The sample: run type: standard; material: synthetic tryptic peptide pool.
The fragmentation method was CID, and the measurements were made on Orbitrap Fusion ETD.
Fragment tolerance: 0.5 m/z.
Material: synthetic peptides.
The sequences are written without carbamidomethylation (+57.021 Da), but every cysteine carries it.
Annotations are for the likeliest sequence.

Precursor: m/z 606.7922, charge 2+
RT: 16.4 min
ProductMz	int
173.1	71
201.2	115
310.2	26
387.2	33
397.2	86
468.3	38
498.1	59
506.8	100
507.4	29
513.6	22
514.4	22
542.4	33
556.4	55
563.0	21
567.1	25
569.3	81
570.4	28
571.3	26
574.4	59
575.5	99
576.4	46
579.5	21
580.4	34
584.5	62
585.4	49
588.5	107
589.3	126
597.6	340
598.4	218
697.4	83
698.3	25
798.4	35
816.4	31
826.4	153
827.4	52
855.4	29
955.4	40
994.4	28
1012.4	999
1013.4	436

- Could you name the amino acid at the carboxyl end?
  Lysine, symbol K.

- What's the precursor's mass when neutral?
  It comes to 1211.570 Da, via (m/z − 1.00728) × 2.

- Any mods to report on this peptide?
  No, nothing to report.

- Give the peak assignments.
  310.2: y_2 +YK
397.2: y_3 +S
468.3: y_4 +A
569.3: y_5 +T
697.4: y_6 +Q
826.4: y_7 +E
955.4: y_8 +E
1012.4: y_9 +G
506.8: y_9²⁺
556.4: y_10²⁺ +V
201.2: b_2 +TV
387.2: b_4 +GE
816.4: b_8
994.4: y_9-H2O
798.4: b_8-H2O
173.1: a_2
597.6: prec-H2O²⁺
570.4: y_5+i
698.3: y_6+i
827.4: y_7+i
1013.4: y_9+i

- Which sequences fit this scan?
  TVGEEQTASYK
Confidence: 0.99
Other contenders: none

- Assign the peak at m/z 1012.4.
  m/z 1012.4 is due to y_9, that is, the last 9 residues (GEEQTASYK), charge 1+.